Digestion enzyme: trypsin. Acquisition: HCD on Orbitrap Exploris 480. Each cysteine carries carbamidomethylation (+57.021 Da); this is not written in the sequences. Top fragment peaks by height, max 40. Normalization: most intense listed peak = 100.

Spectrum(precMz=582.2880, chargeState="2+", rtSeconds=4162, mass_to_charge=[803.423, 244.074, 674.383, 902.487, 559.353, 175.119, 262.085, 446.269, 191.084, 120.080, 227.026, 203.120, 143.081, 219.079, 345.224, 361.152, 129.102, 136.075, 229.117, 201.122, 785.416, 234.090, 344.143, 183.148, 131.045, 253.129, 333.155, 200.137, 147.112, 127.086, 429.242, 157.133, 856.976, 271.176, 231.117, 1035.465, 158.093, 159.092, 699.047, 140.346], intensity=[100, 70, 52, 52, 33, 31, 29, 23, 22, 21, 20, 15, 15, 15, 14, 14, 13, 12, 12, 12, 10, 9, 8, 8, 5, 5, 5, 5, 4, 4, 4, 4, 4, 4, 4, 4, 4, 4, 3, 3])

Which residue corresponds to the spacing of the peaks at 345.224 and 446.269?
The observed gap, 101.045, agrees with the residue mass of threonine (T), 101.048.

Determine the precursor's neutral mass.
The calculation (m/z − 1.00728) × 2 returns 1162.561 Da.

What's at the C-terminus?
Residue: arginine (R).

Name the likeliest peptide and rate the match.
[Carbamyl]-SMVEDITGLR (0.90)

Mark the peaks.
{"131.05": "b1", "158.09": "y1-NH3", "175.12": "y1", "201.12": "VE-CO internal", "203.12": "MV-CO internal", "229.12": "VE internal", "231.12": "MV internal", "234.09": "a2", "244.07": "b2-H2O", "262.09": "b2", "271.18": "y2-NH3", "333.16": "a3", "344.14": "VED internal", "345.22": "y3", "361.15": "b3", "429.24": "y4-NH3", "446.27": "y4", "559.35": "y5", "674.38": "y6", "785.42": "y7-H2O", "803.42": "y7", "902.49": "y8"}

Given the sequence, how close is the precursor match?
The m/z should be 582.2899 in theory, so the error is -3.2 ppm.

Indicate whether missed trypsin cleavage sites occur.
No, none.

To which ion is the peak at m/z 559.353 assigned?
At m/z 559.353: y5, corresponding to the last 5 residues (ITGLR), charge 1+.